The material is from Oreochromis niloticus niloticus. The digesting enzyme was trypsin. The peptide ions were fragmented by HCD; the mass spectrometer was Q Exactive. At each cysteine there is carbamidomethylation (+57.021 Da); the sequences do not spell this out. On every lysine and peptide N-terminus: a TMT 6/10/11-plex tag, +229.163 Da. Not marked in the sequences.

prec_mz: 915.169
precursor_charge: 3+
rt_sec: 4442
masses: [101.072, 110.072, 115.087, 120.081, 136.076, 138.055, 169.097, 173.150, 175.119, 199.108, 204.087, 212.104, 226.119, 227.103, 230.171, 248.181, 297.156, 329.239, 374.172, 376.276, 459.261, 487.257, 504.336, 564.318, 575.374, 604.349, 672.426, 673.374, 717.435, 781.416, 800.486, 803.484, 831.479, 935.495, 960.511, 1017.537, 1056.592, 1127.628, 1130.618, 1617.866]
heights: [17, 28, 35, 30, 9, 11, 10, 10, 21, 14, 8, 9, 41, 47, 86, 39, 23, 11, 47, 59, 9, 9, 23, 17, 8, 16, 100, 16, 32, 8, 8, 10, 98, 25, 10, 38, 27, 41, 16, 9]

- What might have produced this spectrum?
  VSSTLNPQAPEFILGCQPAQK
Confidence in the match: confident, 99%

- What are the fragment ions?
  * 376.28 = y1
* 504.34 = y2
* 575.37 = y3
* 672.43 = y4
* 800.49 = y5
* 960.51 = y6
* 1017.54 = y7
* 1130.62 = y8
* 329.24 = b1
* 604.35 = b4
* 717.44 = b5
* 831.48 = b6
* 1056.59 = b8
* 1127.63 = b9
* 803.48 = a6
* 169.10 = internal AP
* 199.11 = internal PE-CO
* 212.10 = internal NP
* 226.12 = internal PQ
* 227.10 = internal PE
* 297.16 = internal PQA
* 374.17 = internal PEF
* 487.26 = internal PEFI
* 101.07 = immonium Q
* 120.08 = immonium F
* 230.17 = cleaved tag